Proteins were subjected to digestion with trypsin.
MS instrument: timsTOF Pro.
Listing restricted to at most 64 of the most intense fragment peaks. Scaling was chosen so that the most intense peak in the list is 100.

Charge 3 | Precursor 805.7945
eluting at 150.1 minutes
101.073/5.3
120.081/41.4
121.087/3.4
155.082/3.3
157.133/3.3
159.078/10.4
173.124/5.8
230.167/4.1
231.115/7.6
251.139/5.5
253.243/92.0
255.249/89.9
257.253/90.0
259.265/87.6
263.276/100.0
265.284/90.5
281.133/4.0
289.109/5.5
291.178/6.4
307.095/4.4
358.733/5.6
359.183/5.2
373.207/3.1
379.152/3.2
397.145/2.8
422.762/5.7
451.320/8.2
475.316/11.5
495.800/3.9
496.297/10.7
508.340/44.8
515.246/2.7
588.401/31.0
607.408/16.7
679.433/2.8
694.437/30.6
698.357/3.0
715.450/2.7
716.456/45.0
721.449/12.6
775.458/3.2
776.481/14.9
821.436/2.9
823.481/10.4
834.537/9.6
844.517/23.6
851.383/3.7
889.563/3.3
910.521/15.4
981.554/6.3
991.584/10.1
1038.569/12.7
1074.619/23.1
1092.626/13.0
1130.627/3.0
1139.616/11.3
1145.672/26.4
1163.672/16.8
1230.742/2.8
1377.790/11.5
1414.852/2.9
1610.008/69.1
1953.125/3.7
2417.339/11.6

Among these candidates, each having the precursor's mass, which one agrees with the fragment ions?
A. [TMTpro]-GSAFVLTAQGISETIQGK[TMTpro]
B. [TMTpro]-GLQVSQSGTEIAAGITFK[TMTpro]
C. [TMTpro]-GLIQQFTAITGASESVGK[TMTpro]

[TMTpro]-GLIQQFTAITGASESVGK[TMTpro], candidate C.

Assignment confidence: 99%
Fragment annotation: 716.456 (b4), 508.340 (y2), 120.081 (immonium F), 588.401 (b3), 694.437 (y4), 1145.672 (b8-H2O), 844.517 (b5), 1074.619 (b7-H2O), 1163.672 (b8), 607.408 (y3), 910.521 (y6), 1092.626 (b7), 1038.569 (y8), 475.316 (b2), 1377.790 (b10), 1139.616 (y9), 823.481 (y5), 991.584 (b6), 451.320 (y1), 981.554 (y7)